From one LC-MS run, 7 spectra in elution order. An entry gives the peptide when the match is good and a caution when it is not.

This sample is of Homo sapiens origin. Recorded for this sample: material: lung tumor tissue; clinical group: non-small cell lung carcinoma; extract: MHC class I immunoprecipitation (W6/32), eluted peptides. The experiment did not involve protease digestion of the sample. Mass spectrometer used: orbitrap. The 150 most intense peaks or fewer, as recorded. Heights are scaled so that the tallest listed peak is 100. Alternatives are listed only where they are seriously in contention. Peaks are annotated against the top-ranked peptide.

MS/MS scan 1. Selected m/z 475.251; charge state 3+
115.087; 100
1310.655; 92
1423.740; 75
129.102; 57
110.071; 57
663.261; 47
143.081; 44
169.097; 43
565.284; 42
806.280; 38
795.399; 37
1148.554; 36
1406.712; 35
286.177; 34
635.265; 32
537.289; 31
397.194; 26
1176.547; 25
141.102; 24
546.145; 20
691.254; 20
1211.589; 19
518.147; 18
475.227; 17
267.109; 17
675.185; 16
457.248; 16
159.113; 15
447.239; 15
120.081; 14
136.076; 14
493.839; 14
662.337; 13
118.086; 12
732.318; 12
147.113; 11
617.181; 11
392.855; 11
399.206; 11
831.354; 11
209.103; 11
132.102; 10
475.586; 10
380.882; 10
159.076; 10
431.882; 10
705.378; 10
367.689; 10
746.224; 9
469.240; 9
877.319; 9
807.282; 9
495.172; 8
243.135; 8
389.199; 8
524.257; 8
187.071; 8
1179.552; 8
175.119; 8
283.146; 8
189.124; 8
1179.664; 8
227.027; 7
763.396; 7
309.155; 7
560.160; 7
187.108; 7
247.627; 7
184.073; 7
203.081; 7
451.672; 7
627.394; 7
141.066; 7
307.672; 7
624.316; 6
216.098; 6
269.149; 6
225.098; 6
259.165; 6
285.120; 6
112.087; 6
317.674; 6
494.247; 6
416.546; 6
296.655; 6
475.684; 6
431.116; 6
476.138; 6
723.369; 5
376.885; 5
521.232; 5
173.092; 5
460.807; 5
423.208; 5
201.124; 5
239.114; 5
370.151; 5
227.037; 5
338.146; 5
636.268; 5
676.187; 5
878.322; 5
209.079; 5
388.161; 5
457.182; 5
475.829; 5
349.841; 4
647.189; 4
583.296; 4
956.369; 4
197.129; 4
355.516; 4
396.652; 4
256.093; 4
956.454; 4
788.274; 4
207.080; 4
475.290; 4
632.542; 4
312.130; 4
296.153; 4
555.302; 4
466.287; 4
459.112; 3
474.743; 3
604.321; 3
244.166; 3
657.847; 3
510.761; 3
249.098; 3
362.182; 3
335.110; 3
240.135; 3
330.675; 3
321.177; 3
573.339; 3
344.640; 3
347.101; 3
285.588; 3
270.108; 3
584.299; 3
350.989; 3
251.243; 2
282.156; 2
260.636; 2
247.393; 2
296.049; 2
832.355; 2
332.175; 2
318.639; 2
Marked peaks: no ion series assigned
Candidate: no reliable match

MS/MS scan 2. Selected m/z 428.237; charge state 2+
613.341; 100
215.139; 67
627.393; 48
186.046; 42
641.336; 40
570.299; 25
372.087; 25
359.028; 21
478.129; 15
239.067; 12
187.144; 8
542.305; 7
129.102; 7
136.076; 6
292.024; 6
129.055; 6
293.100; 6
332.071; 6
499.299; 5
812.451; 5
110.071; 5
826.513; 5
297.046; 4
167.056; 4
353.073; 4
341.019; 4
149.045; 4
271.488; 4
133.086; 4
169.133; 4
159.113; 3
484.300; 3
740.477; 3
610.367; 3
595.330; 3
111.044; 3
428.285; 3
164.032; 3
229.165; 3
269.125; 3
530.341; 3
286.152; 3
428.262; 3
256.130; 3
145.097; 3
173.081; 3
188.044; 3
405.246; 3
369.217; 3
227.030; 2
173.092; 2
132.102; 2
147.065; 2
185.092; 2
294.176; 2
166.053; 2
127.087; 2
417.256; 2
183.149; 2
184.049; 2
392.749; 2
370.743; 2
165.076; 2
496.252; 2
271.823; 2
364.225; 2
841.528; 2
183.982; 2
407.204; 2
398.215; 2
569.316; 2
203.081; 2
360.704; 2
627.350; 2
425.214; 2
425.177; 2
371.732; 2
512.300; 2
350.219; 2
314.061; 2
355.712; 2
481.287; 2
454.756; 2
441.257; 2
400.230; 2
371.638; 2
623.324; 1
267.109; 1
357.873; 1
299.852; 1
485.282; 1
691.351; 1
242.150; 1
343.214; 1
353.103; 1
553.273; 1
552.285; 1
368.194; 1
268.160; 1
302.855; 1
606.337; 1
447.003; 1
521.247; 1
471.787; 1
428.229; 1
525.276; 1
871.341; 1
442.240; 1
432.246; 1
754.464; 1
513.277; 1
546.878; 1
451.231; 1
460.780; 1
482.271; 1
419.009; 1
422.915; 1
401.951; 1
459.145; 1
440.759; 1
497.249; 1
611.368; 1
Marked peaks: y2 at 215.139, b2 at 286.152, b4 at 442.240, b5 at 513.277, b6 at 570.299, b7 at 641.336, b2-NH3 at 269.125, b3-NH3 at 368.194, b4-NH3 at 425.214, b5-NH3 at 496.252, b6-H2O at 552.285, b6-NH3 at 553.273, b7-H2O at 623.324, a5 at 485.282, a6 at 542.305, a7 at 613.341
Candidate: ERVGAGAPV (toss-up, 40%)

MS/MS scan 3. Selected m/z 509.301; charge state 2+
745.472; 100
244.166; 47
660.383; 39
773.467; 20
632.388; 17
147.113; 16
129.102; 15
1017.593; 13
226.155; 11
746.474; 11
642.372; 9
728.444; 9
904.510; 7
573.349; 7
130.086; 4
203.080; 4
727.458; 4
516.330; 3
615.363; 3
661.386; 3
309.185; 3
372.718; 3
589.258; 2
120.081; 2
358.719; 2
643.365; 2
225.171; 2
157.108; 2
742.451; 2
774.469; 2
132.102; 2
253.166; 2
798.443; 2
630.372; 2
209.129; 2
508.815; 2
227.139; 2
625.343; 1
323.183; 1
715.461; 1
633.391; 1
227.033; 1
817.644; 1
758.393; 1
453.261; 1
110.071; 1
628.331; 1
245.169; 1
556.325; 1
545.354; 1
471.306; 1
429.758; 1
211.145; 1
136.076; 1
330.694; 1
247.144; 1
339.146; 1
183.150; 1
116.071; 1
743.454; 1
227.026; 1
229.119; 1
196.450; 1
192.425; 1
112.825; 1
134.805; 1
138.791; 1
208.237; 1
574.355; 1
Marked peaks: no ion series assigned
Candidate: unidentified

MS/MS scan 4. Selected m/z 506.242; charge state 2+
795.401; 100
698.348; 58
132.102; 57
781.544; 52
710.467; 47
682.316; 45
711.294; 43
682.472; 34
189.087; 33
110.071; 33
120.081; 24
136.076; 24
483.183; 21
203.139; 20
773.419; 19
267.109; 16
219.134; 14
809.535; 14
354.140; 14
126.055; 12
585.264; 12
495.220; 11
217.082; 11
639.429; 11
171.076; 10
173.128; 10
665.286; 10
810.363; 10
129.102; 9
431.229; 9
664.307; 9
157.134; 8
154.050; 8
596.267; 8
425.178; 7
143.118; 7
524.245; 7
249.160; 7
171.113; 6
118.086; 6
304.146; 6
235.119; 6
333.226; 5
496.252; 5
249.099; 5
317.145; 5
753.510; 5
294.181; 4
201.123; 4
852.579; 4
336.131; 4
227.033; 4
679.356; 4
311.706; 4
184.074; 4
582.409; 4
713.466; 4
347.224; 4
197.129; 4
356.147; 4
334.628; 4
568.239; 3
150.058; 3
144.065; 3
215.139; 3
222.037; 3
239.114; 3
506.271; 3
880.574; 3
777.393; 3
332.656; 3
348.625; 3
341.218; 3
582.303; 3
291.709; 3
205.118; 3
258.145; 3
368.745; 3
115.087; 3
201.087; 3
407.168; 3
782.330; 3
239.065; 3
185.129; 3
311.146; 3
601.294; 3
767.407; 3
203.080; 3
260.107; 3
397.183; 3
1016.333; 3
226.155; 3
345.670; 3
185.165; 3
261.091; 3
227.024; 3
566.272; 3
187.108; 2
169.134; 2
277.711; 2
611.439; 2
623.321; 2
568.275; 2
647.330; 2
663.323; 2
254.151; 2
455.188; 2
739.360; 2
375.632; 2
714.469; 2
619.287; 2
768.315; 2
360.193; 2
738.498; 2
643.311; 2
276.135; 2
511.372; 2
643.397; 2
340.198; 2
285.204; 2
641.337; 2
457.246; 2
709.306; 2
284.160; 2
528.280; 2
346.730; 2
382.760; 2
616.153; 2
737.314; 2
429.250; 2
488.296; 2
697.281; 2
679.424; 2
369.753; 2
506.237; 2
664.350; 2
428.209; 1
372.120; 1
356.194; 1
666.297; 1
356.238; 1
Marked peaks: no ion series assigned
Candidate: unknown
Part of the spectrum fits: KRLLQAVAL (2+, m/z 506.34): y1 at 132.102, y2 at 203.139, b2 at 285.204, b4 at 511.372, b5 at 639.429, b6 at 710.467, b7 at 809.535, b8 at 880.574

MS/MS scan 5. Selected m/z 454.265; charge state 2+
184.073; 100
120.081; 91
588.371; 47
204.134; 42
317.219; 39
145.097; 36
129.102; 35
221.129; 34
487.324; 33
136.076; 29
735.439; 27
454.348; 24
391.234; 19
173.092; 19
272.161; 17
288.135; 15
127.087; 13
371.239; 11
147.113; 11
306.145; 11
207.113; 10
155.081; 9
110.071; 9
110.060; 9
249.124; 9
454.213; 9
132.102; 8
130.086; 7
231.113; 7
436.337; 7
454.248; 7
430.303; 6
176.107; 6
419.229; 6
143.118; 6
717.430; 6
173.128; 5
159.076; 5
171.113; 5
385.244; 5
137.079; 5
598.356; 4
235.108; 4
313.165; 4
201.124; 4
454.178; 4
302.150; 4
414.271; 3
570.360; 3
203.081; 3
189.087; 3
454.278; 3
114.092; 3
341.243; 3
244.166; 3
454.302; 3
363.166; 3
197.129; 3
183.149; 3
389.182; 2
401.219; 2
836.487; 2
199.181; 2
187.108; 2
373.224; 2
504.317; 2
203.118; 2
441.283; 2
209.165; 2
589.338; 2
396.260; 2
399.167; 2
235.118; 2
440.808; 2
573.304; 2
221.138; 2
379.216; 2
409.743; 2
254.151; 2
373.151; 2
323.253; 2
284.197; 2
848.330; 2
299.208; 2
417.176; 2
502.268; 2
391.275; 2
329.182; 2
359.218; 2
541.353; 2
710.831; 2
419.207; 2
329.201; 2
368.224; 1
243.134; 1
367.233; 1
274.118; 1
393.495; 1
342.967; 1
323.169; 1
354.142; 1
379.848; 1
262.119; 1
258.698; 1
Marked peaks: no ion series assigned
Candidate: no reliable match

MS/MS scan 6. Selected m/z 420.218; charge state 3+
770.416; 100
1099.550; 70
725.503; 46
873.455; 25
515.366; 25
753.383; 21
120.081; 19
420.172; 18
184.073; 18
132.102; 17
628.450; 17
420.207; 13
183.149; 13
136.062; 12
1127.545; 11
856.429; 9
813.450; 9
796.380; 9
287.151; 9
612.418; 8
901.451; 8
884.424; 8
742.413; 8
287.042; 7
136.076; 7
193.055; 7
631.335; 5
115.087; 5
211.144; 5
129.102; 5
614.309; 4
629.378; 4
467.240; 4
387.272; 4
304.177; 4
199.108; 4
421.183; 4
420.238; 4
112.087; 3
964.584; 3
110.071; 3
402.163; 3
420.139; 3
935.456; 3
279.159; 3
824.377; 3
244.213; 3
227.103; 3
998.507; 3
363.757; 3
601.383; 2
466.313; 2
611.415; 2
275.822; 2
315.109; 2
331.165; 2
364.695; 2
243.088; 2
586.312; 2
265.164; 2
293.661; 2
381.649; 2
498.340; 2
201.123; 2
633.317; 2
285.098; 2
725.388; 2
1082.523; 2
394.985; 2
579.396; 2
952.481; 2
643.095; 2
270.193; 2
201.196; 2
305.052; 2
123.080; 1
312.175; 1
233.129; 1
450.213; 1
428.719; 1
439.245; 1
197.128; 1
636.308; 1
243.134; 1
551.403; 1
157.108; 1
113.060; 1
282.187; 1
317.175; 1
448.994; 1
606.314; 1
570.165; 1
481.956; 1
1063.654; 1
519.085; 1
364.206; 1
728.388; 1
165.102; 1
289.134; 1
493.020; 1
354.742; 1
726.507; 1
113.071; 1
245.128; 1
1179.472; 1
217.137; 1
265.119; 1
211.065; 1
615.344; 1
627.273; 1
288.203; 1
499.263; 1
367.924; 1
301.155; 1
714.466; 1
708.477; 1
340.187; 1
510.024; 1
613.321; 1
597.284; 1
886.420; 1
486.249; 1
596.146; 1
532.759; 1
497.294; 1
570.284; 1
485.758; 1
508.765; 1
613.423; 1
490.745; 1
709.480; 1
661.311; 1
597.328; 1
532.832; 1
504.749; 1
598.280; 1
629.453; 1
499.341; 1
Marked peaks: y1 at 132.102, b2 at 304.177, b3 at 467.240, b4 at 614.309, b5 at 770.416, b6 at 901.451, b7 at 998.507, b8 at 1127.545, y2-H2O at 243.134, y3-H2O at 340.187, b2-NH3 at 287.151, b3-NH3 at 450.213, b4-NH3 at 597.284, b5-NH3 at 753.383, b6-NH3 at 884.424, b7-H2O(2+) at 490.745, a3 at 439.245, a4 at 586.312, a5 at 742.413, a6 at 873.455, a8 at 1099.550, int. YFRM at 598.280, imm. R-NH3 at 112.087, imm. F at 120.081, imm. Y at 136.076
Candidate: FRYFRMPEL (near certain, 98%)

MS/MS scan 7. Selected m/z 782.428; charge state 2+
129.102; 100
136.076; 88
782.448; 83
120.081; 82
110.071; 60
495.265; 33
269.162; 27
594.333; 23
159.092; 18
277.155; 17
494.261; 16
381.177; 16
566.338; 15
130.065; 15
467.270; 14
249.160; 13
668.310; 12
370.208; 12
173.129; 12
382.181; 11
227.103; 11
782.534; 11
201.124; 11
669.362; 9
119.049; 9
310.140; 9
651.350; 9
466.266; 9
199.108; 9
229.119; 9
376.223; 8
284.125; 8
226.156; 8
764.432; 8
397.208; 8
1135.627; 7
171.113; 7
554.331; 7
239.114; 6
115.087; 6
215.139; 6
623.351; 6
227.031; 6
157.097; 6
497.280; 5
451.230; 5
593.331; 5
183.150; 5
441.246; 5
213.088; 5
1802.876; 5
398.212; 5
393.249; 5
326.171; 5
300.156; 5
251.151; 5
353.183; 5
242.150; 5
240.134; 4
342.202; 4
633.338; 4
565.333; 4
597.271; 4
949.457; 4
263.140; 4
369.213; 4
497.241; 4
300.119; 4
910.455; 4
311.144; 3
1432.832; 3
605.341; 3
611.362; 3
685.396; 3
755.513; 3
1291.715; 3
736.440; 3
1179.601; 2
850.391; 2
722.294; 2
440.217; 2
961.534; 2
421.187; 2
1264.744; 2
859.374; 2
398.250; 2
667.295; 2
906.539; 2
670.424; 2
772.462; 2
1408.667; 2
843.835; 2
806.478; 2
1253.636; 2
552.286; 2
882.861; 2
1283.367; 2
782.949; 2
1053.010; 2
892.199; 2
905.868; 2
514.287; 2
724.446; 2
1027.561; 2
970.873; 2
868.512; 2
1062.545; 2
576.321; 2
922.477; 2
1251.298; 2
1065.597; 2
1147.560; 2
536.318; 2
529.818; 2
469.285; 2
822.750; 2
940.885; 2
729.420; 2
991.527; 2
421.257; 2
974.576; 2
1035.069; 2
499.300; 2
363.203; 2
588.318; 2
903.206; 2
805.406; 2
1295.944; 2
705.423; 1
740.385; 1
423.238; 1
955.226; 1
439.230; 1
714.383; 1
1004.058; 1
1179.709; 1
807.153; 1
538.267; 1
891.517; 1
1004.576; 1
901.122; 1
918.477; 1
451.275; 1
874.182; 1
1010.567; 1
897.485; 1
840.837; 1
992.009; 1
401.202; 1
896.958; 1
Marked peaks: no ion series assigned
Candidate: no reliable match